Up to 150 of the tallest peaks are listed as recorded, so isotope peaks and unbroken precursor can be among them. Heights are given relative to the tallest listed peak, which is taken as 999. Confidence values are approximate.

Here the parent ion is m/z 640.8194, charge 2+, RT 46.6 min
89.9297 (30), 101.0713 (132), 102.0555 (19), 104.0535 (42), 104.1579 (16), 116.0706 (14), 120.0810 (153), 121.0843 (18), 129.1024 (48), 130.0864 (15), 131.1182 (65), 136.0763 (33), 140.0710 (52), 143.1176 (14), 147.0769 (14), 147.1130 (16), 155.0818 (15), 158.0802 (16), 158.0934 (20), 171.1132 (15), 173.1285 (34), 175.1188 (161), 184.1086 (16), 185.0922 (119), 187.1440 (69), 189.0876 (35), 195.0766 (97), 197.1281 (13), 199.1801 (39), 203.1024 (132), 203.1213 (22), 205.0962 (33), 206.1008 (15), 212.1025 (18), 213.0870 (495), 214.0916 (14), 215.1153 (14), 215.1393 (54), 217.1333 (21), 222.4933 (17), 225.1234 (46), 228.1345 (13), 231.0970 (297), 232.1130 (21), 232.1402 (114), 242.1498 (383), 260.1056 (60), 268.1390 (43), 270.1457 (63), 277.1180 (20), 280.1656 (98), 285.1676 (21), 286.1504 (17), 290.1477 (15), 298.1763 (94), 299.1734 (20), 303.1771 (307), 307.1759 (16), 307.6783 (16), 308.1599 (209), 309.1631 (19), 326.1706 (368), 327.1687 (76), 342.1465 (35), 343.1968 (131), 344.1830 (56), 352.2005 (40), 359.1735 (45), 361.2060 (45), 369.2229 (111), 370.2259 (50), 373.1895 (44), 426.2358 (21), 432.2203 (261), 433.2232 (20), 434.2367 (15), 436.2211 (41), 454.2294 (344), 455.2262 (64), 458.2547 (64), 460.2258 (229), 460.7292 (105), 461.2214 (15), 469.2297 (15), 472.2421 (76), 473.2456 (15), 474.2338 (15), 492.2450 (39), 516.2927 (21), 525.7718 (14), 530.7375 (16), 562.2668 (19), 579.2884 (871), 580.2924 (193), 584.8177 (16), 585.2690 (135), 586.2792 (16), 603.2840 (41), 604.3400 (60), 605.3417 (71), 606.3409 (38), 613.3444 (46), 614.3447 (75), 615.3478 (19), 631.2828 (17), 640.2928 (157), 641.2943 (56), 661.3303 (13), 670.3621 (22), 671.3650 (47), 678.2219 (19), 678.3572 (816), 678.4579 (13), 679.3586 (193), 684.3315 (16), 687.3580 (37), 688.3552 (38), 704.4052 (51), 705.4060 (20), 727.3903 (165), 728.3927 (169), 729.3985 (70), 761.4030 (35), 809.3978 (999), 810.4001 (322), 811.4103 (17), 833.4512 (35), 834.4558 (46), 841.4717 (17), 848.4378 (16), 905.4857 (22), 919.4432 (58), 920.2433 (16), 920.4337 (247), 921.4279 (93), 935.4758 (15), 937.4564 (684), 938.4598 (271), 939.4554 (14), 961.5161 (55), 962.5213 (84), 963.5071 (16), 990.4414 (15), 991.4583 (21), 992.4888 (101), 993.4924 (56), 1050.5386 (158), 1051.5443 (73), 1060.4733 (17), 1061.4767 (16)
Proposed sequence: ETIQMVFEAGR
Estimated confidence: 99%
Other contenders: none found
Mods: none | Chemical formula: C55H89N15O18S | Theoretical neutral mass: 1279.6231 Da | Matched intensity: 70% | Backbone bonds with an ion: 9 of 10 | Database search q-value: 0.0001 | Source protein: Vitellogenin (PSYICH_LOCUS4159, A0A9P0GA57) | Location: 1373-1383 | Organism: Psylliodes chrysocephalus | Neutral mass: 1279.624 Da
Annotation:
m/z 175.1188: y1 +R
m/z 232.1402: y2 +G
m/z 303.1771: y3 +A
m/z 432.2203: y4 +E
m/z 579.2884: y5 +F
m/z 290.1477: y5²⁺
m/z 678.3572: y6 +V
m/z 809.3978: y7 +M
m/z 937.4564: y8 +Q
m/z 469.2297: y8²⁺
m/z 1050.5386: y9 +I
m/z 525.7718: y9²⁺
m/z 231.0970: b2 +ET
m/z 344.1830: b3 +I
m/z 472.2421: b4 +Q
m/z 603.2840: b5 +M
m/z 158.0934: y1-NH3
m/z 215.1153: y2-NH3
m/z 286.1504: y3-NH3
m/z 562.2668: y5-NH3
m/z 661.3303: y6-NH3
m/z 919.4432: y8-H2O
m/z 920.4337: y8-NH3
m/z 460.2258: y8-H2O²⁺
m/z 213.0870: b2-H2O
m/z 326.1706: b3-H2O
m/z 454.2294: b4-H2O
m/z 585.2690: b5-H2O
m/z 102.0555: a1
m/z 203.1024: a2
m/z 187.1440: int(TI-CO)
m/z 197.1281: int(TI-H2O)
m/z 215.1393: int(TI)
m/z 232.1130: int(QM-CO)
m/z 242.1498: int(IQ)
m/z 260.1056: int(QM)
m/z 277.1180: int(FE)
m/z 343.1968: int(TIQ)
m/z 359.1735: int(QMV)
m/z 373.1895: int(IQM)
m/z 101.0713: Imm-Q
m/z 104.0535: Imm-M
m/z 120.0810: Imm-F
m/z 121.0843: Imm-F+i
m/z 214.0916: b2-H2O+i
m/z 433.2232: y4+i
m/z 460.7292: y8-H2O²⁺+i
m/z 473.2456: b4+i
m/z 580.2924: y5+i
m/z 679.3586: y6+i
m/z 810.4001: y7+i
m/z 811.4103: y7+2i
m/z 938.4598: y8+i
m/z 939.4554: y8+2i
m/z 1051.5443: y9+i
Apparently also in the isolation window: QRPTFGMGDSLGGPFPPR/3 at m/z 639.65, with b2 285.1676, y3 369.2229, y4 516.2927, y5 613.3444, b6 687.3580, y7 727.3903, b9 990.4414

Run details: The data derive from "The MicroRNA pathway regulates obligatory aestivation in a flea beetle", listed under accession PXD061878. Sample: Psylliodes chrysocephalus. Recorded for this sample: material: whole body, adult females (pool of 4). enzyme=trypsin. Instrument and fragmentation method: Q Exactive, HCD.